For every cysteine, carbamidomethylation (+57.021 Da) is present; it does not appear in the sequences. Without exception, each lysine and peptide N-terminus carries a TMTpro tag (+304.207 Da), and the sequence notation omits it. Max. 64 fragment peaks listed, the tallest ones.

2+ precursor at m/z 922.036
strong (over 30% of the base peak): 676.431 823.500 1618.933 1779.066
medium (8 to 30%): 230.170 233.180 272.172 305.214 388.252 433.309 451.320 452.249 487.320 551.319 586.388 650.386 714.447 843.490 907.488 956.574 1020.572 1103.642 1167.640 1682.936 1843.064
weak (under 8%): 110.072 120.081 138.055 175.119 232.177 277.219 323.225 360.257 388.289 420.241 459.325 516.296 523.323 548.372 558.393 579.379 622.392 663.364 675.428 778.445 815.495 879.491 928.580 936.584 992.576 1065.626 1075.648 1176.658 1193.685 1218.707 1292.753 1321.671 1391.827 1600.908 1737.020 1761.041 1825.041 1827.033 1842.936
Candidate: M(ox)VVQEIFPQK
Match confidence: confident, 99%
PTMs: oxidation on M1
Formula: C72[13C]14H141N15[15N]4O22S
Theoretical neutral mass: 1842.0570 Da
Bonds covered: 9 of 9
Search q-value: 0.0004
Organism: Python bivittatus
Measured neutral mass: 1842.057 Da
Peaks accounted for:
120.081,imm. F
305.214,tag ion
433.309,y1-H2O
451.320,y1
452.249,b1
487.320,b2-CH4SO
523.323,a2
551.319,b2
579.379,y2
586.388,b3-CH4SO
622.392,a3
650.386,b3
676.431,y3
714.447,b4-CH4SO
778.445,b4
823.500,y4
843.490,b5-CH4SO
879.491,a5
907.488,b5
936.584,y5
956.574,b6-CH4SO
992.576,a6
1020.572,b6
1065.626,y6
1103.642,b7-CH4SO
1167.640,b7
1176.658,y7-NH3
1193.685,y7
1292.753,y8
1391.827,y9
1843.064,precursor

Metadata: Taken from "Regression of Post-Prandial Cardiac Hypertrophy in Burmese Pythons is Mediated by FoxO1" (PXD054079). Source organism: Python bivittatus. Recorded for this sample: material: heart ventricle tissue; mixed: pooled feeding timepoints (TMT multiplex). enzyme=trypsin. Data acquired on Q Exactive HF-X. The peak lists were processed by MaxQuant, which moves fragments of known charge to their 1+ m/z.